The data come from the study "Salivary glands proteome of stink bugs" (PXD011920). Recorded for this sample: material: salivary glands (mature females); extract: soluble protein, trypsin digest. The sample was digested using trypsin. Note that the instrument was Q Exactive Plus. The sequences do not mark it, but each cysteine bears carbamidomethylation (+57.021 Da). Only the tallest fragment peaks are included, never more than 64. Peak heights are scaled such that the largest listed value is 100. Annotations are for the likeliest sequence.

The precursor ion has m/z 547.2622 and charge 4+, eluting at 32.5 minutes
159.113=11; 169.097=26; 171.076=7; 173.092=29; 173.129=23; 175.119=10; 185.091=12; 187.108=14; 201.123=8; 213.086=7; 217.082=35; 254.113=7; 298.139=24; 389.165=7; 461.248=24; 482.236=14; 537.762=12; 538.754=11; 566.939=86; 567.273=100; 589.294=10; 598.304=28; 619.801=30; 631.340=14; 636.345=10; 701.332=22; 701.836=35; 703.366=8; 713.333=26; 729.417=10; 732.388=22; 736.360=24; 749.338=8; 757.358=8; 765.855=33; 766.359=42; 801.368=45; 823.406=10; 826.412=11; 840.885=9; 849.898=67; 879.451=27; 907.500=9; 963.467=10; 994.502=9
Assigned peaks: 175.12 y1 +R, 461.25 y4 +TGQ, 598.30 y5 +H, 713.33 y6 +D, 826.41 y7 +L, 963.47 y8 +H, 482.24 y8++, 619.80 y10++ +FQ, 701.33 y11++ +Y, 765.86 y12++ +E, 801.37 y13++ +A, 849.90 y14++ +P, 566.94 y14+++, 173.09 b2 +AT, 389.17 b4 +TD, 537.76 y9-NH3++, 840.89 y14-H2O++, 567.27 b6-H2O, 169.10 int(PA), 217.08 int(TD), 298.14 int(PAE), 701.84 y11++ isotope, 766.36 y12++ isotope
Assignment: ATTDVPAEYFQHLDHTGQR - 99%
Elemental formula: C95H140N28O32 | Theoretical neutral mass: 2185.0188 Da | Mass error: +0.4 ppm | Matched intensity: 73% | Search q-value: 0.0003 | Neutral mass: 2185.020 Da